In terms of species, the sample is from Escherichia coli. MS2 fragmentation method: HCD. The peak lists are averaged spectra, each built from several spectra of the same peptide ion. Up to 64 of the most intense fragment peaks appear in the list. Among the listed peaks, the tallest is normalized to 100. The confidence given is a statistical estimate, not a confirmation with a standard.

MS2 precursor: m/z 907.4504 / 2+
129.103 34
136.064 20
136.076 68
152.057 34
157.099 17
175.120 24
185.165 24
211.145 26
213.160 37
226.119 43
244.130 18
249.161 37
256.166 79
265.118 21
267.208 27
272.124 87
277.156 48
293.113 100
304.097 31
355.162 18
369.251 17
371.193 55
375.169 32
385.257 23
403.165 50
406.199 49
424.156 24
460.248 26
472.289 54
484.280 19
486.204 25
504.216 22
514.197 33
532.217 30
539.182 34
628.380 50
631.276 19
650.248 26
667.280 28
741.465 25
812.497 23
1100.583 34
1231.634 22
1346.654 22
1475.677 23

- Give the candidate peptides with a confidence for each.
  LPQEDMC[Carbamidomethyl]QALGVSPLR
ID confidence: 0.99
Competing matches: -

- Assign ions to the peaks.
  472.29,y4
628.38,y6
226.12,internal GVS-H2O
1100.58,y10
211.15,b2
741.47,y7
175.12,y1
385.26,y3
812.50,y8
1231.63,y11
1346.65,y12
244.13,internal GVS
355.16,internal PQE

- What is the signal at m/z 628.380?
  That peak, m/z 628.380, is y6: the last 6 residues (GVSPLR), charge 1+.